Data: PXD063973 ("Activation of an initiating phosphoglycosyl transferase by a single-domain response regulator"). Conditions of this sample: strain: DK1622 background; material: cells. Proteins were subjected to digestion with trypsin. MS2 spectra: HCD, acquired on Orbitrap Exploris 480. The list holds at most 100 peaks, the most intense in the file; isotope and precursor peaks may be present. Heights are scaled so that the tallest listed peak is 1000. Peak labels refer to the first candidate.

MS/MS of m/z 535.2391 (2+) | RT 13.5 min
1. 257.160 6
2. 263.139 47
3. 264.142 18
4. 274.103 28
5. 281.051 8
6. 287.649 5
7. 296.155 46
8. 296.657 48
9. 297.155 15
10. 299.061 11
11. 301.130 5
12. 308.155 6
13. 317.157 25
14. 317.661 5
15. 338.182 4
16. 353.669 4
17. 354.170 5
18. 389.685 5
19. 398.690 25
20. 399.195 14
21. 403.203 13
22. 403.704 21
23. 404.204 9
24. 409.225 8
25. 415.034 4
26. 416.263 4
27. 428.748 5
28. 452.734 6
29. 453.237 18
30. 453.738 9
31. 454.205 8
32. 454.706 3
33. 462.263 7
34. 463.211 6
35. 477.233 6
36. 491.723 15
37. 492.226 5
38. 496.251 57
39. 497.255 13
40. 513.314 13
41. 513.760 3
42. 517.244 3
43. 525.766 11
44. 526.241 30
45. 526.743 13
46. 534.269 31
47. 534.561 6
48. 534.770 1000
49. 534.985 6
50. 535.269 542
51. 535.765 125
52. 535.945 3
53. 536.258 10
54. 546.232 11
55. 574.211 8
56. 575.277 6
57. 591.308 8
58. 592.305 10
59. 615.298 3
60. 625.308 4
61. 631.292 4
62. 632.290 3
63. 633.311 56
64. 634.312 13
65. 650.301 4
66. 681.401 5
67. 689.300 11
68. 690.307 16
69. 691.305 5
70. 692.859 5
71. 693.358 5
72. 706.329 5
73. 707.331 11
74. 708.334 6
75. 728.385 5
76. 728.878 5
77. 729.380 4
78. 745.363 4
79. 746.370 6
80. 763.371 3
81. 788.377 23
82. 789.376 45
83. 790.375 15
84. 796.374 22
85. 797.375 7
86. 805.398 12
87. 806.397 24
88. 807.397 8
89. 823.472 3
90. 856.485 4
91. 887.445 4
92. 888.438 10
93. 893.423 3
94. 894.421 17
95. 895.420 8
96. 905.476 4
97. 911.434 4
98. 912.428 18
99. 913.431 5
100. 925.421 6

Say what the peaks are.
y2 +YR 338.182, y4 +SA 496.251, y5 +H 633.311, y5++ 317.157, y6 +Y 796.374, y6++ 398.690, y7 +E 925.421, y7++ 463.211, y8++ +G 491.723, b3 +SGE 274.103, y5-H2O 615.298, y5-H2O++ 308.155, y6-H2O++ 389.685, y7-H2O++ 454.205, y5++ 13C 317.661, y6++ 13C 399.195, y7-H2O++ 13C 454.706, y8++ 13C 492.226, y4 13C 497.255, y5 13C 634.312, y6 13C 797.375

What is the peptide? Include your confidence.
SGEYHSAYR
Certainty: very high

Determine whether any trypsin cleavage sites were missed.
It has none.

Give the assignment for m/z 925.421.
m/z 925.421, ion y7, the last 7 residues (EYHSAYR), charge 1+.